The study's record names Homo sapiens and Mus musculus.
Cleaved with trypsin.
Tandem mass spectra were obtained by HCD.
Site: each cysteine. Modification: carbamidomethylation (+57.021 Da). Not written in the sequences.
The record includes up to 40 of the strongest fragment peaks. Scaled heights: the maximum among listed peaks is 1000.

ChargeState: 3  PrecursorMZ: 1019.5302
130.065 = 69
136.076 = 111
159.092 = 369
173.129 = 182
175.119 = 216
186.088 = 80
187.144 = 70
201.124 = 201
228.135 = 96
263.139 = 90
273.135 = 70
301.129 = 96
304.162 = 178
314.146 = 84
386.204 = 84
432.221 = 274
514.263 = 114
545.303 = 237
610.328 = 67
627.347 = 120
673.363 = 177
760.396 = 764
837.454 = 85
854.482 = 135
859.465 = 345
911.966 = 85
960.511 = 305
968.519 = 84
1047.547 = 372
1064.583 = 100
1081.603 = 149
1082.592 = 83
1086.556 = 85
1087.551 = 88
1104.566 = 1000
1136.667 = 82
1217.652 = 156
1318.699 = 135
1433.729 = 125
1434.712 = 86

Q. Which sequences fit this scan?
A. SLGQQLNLNLLENWDTLGSTVSQLQER (prob. 99%)

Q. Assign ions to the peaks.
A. 175.119: y1 | 304.162: y2 | 432.221: y3 | 545.303: y4 | 673.363: y5 | 760.396: y6 | 859.465: y7 | 960.511: y8 | 1047.547: y9 | 1104.566: y10 | 1217.652: y11 | 1318.699: y12 | 1433.729: y13 | 201.124: b2 | 386.204: b4 | 514.263: b5 | 627.347: b6 | 854.482: b8 | 968.519: b9 | 1081.603: b10 | 1086.556: y10-H2O | 837.454: b8-NH3 | 1064.583: b10-NH3 | 173.129: a2 | 186.088: int GQ | 228.135: int LN | 273.135: int NW-CO | 301.129: int NW | 314.146: int GQQ | 159.092: immonium W | 1087.551: y10-H2O isotope

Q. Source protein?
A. Apolipoprotein A-I (Apoa1, Q00623, Mus musculus), residues 60 to 86.

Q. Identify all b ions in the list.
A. b2, b4, b5, b6, b8, b9 and b10.

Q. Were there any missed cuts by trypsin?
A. None were missed.

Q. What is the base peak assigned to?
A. The signal at m/z 1104.566 corresponds to y10, namely the last 10 residues (GSTVSQLQER), charge 1+.